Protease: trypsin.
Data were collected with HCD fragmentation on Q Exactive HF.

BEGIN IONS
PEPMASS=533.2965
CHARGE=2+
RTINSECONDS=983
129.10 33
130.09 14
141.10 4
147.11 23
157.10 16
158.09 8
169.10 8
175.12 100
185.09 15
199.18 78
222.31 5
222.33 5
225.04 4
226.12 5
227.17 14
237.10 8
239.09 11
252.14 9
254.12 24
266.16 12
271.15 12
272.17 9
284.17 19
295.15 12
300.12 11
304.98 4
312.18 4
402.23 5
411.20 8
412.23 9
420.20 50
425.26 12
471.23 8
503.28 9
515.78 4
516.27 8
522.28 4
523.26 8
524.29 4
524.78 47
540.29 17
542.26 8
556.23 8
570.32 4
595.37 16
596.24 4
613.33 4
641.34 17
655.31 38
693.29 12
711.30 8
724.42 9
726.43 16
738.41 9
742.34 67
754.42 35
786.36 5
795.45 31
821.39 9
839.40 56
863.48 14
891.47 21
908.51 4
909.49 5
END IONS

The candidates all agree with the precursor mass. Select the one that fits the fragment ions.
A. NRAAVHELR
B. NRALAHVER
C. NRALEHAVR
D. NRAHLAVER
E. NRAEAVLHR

Candidate E. Series b and y, matched ions: 5 for A, 6 for B, 5 for C, 5 for D and 11 for E.

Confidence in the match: secure, 99%
Identified fragments: 158.09 y1-NH3, 175.12 y1, 254.12 b2-NH3, 271.15 b2, 295.15 y2-NH3, 312.18 y2, 425.26 y3, 471.23 b4, 524.29 precursor-H2O^2, 524.78 precursor-NH3^2, 542.26 b5, 595.37 y5, 641.34 b6, 726.43 a7, 754.42 b7, 795.45 y7, 863.48 a8, 891.47 b8